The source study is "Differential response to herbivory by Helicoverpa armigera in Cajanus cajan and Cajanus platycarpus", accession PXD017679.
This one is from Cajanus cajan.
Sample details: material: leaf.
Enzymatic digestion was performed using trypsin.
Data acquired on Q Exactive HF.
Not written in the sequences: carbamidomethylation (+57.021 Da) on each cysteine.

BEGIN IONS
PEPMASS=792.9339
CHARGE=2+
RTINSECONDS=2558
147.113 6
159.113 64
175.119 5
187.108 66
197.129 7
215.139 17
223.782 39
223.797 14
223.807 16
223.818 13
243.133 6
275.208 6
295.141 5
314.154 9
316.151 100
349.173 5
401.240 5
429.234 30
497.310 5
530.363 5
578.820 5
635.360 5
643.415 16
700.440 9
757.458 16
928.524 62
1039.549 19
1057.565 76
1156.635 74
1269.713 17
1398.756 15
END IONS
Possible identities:
1) SVEIVEGNGGPGTIKK, almost certain, 99%
Modified residues: none | Precursor error: +0.9 ppm | Share of listed intensity explained: 85% | Cleavages seen: 10 of 15 | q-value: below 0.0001 | Species: Cajanus cajan | Order not shown by the fragments: S1-V2, G7-N8, P11-I14
Fragment annotation: y1 at 147.113; y2 at 275.208; y6 at 643.415; y7 at 700.440; y8 at 757.458; y10 at 928.524; y11 at 1057.565; y12 at 1156.635; y12++ at 578.820; y13 at 1269.713; y13++ at 635.360; y14 at 1398.756; b2 at 187.108; b3 at 316.151; b4 at 429.234; y11-H2O at 1039.549; a2 at 159.113; a4 at 401.240; internal-TI-H2O at 197.129; internal-TI at 215.139; internal-EI at 243.133; internal-PGTIK at 497.310